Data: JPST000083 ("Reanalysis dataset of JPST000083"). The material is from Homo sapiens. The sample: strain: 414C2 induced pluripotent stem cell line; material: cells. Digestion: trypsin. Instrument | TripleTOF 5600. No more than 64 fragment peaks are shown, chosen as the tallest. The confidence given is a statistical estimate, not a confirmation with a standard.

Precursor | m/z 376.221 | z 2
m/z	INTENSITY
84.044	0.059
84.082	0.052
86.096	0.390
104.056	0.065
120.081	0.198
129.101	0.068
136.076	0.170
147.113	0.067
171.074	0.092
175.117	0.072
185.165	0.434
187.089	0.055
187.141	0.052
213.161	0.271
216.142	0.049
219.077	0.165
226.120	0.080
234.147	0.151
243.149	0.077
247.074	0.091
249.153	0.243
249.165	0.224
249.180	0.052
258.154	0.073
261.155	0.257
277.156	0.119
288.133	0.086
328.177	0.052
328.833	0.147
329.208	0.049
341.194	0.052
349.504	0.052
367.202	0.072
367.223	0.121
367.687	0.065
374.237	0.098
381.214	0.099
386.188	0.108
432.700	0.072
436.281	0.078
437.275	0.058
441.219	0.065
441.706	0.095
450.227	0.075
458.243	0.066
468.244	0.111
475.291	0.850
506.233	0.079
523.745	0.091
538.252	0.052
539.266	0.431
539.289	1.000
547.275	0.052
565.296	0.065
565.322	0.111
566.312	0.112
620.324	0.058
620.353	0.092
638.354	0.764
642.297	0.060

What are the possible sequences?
{"IVASFSK": "99%"}

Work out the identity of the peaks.
y1 at 147.113, y2 at 234.147, y3 at 381.214, y4 at 468.244, y5 at 539.289, y6 at 638.354, b2 at 213.161, y4-H2O at 450.227, a2 at 185.165, p-H2O 2+ at 367.223, imm(K-NH3) at 84.082, imm(L/I) at 86.096, imm(F) at 120.081